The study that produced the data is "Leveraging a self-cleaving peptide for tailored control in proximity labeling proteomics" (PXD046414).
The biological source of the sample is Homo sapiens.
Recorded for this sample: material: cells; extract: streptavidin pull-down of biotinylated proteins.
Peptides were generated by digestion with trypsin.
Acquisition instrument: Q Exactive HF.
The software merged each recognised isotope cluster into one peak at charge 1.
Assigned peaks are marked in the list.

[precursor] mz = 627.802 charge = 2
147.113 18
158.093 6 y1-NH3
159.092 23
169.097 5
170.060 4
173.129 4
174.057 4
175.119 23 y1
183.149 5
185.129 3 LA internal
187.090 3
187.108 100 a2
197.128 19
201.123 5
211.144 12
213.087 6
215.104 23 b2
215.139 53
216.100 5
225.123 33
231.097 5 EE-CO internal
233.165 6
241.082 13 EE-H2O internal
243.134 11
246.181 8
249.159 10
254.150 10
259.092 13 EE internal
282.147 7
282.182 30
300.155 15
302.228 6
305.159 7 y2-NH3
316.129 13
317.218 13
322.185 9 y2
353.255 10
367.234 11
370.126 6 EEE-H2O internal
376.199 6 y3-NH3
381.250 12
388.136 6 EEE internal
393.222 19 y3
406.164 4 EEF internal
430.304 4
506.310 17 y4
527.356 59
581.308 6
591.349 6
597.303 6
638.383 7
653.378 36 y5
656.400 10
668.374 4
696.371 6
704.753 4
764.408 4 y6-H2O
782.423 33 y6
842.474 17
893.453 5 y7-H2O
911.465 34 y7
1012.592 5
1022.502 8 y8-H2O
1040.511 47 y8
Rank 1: DVEEEFLAFR, 99%
Share of listed intensity explained: 46%; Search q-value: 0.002; Protein: Proliferation marker protein Ki-67 (MKI67, P46013); Location: 1885-1894; Measured neutral mass: 1253.589 Da; Order not fixed by the main ion series: D1-V2